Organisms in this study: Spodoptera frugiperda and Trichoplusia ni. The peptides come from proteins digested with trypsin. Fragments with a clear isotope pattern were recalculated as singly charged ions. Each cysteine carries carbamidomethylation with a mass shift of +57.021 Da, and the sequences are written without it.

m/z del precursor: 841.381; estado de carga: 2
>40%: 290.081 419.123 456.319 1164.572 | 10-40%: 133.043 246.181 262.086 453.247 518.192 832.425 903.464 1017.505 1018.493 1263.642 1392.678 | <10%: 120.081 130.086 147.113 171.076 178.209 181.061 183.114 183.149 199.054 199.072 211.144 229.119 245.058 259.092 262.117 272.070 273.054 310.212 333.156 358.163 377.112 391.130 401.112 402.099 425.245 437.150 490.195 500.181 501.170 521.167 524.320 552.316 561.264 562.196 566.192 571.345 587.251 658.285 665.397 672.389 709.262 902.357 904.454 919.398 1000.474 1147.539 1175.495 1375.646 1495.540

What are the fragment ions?
* 147.113 = y1+ +K
* 246.181 = y2+ +V
* 456.319 = y4+ +PL
* 571.345 = y5+ +D
* 672.389 = y6+ +T
* 832.425 = y7+ +C
* 903.464 = y8+ +A
* 1017.505 = y9+ +N
* 1164.572 = y10+ +F
* 1263.642 = y11+ +V
* 1392.678 = y12+ +E
* 290.081 = b2+ +CE
* 419.123 = b3+ +E
* 518.192 = b4+ +V
* 130.086 = y1-NH3+
* 1000.474 = y9-NH3+
* 1147.539 = y10-NH3+
* 1375.646 = y12-NH3+
* 272.070 = b2-H2O+
* 401.112 = b3-H2O+
* 500.181 = b4-H2O+
* 133.043 = a1+
* 262.086 = a2+
* 391.130 = a3+
* 490.195 = a4+
* 183.149 = internal-PL-CO
* 211.144 = internal-PL
* 229.119 = internal-EV
* 259.092 = internal-EE
* 262.117 = internal-FN
* 310.212 = internal-PLV
* 333.156 = internal-FNA
* 358.163 = internal-EEV
* 377.112 = internal-CTD
* 120.081 = immonium F

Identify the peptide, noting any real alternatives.
CEEVFNACTDPLVK [0.99]

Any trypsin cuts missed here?
No.

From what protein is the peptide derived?
26S proteasome non-ATPase regulatory subunit 2 (LOC113499000, A0A7E5W4C9, Trichoplusia ni), residues 258 to 271 (shared; other genes: 1).

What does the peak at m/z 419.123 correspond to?
The m/z 419.123 peak is b3+, meaning the first 3 residues (CEE), charge 1+.